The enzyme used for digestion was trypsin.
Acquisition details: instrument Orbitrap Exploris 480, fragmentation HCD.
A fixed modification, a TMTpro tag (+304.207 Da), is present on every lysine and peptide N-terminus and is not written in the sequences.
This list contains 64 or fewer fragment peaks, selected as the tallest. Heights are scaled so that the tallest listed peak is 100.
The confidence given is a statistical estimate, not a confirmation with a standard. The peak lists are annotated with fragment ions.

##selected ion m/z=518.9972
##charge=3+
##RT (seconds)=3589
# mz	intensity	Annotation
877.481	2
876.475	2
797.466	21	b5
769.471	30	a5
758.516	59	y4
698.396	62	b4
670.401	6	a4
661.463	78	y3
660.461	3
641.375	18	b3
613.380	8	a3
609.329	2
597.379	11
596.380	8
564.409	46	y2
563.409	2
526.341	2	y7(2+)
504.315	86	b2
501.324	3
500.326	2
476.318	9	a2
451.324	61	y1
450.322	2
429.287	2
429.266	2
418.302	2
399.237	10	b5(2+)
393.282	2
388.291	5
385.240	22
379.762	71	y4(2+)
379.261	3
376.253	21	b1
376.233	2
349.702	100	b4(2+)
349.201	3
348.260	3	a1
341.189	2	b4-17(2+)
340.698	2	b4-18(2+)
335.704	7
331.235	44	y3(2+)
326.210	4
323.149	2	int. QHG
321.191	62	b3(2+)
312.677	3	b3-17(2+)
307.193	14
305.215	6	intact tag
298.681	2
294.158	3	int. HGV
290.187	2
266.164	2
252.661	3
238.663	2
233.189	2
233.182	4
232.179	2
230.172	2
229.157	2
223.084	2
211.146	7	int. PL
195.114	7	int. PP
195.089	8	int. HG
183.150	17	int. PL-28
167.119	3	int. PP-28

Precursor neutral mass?
By the relation M = (m/z − 1.00728) × 3, M is 1553.970 Da.

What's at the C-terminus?
Lysine [K].

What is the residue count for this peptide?
Residues: 9.

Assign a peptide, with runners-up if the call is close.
{"AQHGVPPLK": 0.99}